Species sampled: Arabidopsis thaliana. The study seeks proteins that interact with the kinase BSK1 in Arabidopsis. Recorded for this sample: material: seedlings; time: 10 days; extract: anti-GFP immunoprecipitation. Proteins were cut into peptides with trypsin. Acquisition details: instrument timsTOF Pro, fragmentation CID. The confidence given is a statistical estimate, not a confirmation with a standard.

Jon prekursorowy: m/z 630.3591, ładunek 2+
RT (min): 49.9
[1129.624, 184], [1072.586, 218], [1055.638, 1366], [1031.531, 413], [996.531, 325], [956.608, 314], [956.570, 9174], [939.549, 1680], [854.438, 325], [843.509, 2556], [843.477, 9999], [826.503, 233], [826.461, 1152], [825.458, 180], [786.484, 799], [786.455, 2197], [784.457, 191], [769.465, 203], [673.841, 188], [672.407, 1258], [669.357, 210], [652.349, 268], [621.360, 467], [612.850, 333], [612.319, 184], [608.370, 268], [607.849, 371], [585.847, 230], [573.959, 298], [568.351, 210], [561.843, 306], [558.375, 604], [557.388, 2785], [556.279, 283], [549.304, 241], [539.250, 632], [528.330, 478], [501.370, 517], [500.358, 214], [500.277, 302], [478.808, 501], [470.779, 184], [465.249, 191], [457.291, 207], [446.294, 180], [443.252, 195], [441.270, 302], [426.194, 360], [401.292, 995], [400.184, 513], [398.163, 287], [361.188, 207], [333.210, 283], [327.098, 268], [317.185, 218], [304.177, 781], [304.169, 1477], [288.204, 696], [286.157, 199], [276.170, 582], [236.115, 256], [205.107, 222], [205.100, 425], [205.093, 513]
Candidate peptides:
1. GFVLGNDGVLLR: 0.99
Elemental formula: C57H94N16O16
Share of listed intensity explained: 69%
Observed mass: 1258.704 Da
Peak labels:
- b2, 205.10
- a3, 276.17
- b3-H2O, 286.16
- y2, 288.20
- b3, 304.17
- internal-LGND, 400.18
- y3, 401.29
- y4, 500.36
- y10^2+, 528.33
- y5, 557.39
- precursor-H2O^2+, 621.36
- y6, 672.41
- y7, 786.46
- y8-H2O, 825.46
- y8-NH3, 826.46
- y8, 843.48
- y9-NH3, 939.55
- y9, 956.57
- y10, 1055.64